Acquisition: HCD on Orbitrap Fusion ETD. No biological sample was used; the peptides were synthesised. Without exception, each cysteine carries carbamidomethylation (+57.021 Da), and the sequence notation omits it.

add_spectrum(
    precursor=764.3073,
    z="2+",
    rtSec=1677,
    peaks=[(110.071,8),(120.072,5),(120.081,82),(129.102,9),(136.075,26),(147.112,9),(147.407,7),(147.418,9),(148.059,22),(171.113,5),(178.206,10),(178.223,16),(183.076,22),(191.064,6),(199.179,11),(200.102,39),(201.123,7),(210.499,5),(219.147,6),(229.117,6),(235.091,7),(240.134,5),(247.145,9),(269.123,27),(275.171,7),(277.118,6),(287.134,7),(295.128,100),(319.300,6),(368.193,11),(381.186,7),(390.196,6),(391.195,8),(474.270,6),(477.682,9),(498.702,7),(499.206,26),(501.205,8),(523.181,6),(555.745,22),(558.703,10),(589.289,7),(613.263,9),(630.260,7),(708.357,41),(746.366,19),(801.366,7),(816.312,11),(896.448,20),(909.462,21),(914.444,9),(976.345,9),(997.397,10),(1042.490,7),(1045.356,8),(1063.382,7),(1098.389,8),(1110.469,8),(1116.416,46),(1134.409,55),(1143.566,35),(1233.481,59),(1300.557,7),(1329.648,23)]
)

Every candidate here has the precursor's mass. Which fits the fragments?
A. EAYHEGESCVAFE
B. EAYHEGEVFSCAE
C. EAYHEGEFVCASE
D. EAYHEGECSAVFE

The answer is EAYHEGECSAVFE, option D. Series b and y, matched ions: 7 for A, 4 for B, 5 for C and 9 for D.

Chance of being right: 99%
Fragment matches: {"immonium H": 110.071, "immonium F": 120.081, "immonium Y": 136.075, "y1": 148.059, "AV internal": 171.113, "b2-18": 183.076, "VF-28 internal": 219.147, "VF internal": 247.145, "y2-18": 277.118, "y2": 295.128, "b4": 501.205, "b9-18^2": 523.181, "b10-18^2": 558.703, "b5": 630.260, "b7": 816.312, "b8": 976.345, "b9-18": 1045.356, "b9": 1063.382, "b10-18": 1116.416, "b10": 1134.409, "b11": 1233.481}